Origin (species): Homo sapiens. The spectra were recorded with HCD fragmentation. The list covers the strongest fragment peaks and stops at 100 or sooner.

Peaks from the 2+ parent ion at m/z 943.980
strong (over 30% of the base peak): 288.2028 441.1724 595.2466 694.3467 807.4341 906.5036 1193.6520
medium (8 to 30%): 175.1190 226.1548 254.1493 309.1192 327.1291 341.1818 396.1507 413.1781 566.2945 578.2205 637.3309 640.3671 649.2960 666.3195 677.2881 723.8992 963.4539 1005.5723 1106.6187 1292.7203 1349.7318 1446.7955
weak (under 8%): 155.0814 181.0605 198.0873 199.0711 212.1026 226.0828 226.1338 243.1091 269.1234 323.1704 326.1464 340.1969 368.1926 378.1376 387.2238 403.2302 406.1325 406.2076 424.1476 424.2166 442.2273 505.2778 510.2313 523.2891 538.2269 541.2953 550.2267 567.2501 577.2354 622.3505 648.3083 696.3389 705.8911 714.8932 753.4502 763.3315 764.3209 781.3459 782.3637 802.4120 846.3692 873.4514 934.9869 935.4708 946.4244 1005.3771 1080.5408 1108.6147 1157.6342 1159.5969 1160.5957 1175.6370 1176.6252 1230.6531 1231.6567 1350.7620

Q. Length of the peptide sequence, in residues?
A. It contains 18 residues.

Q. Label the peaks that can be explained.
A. 175.12 y1 | 288.20 y2 | 403.23 y3 | 566.29 y4 | 637.33 y5 | 694.35 y6 | 807.43 y7 | 906.50 y8 | 1005.57 y9 | 1106.62 y10 | 1193.65 y11 | 1292.72 y12 | 1349.73 y13 | 1446.80 y14 | 723.90 y14++ | 199.07 b2 | 327.13 b3 | 441.17 b4 | 538.23 b5 | 595.25 b6 | 781.35 b8 | 1080.54 b11 | 1175.64 y11-H2O | 1176.63 y11-NH3 | 714.89 y14-H2O++ | 181.06 b2-H2O | 309.12 b3-H2O | 424.15 b4-NH3 | 577.24 b6-H2O | 578.22 b6-NH3 | 677.29 b7-NH3 | 763.33 b8-H2O | 764.32 b8-NH3 | 963.45 b10-H2O | 413.18 a4 | 510.23 a5 | 567.25 a6 | 935.47 p-NH3++ | 155.08 int(PG) | 212.10 int(NP) | 243.11 int(QN) | 254.15 int(PGV) | 269.12 int(NPG) | 341.18 int(PGVS) | 368.19 int(NPGV) | 387.22 int(VSTV) | 442.23 int(PGVST) | 541.30 int(PGVSTV)

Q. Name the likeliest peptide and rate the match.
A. {"(-17.03)-QSQNPGVSTVVLGAYDLR": "99%"}

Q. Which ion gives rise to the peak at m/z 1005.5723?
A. The signal at m/z 1005.5723 corresponds to y9, namely the last 9 residues (VVLGAYDLR), charge 1+.

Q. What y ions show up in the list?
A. y1, y2, y3, y4, y5, y6, y7, y8, y9, y10, y11, y12, y13 and y14.

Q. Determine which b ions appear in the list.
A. b2, b3, b4, b5, b6, b8 and b11.